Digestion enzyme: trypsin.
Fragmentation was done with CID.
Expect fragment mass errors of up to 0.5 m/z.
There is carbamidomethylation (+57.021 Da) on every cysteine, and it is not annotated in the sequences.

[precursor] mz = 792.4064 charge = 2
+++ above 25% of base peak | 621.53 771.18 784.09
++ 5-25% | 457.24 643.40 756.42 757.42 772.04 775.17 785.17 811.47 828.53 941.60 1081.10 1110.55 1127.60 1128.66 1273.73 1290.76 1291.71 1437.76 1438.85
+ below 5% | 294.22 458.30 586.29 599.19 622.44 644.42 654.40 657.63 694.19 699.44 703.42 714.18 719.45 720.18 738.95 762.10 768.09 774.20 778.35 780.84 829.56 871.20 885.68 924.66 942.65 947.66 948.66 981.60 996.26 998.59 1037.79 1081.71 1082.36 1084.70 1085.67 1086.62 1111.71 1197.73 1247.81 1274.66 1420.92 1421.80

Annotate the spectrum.
294.22: y2, 457.24: y3, 458.30: y3 isotope, 621.53: y10++, 643.40: y5, 644.42: y5 isotope, 699.44: b6, 756.42: y6, 757.42: y6 isotope, 811.47: b7-NH3, 828.53: b7, 829.56: b7 isotope, 941.60: b8, 942.65: b8 isotope, 1085.67: y9, 1086.62: y9 isotope, 1110.55: b10-NH3, 1111.71: b10-NH3 isotope, 1127.60: b10, 1128.66: b10 isotope, 1273.73: b11-NH3, 1274.66: b11-NH3 isotope, 1290.76: b11, 1291.71: b11 isotope, 1437.76: b12, 1438.85: b12 isotope

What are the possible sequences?
[Carbamyl]-LADRSLELGEYFK
Confidence in the match: fairly confident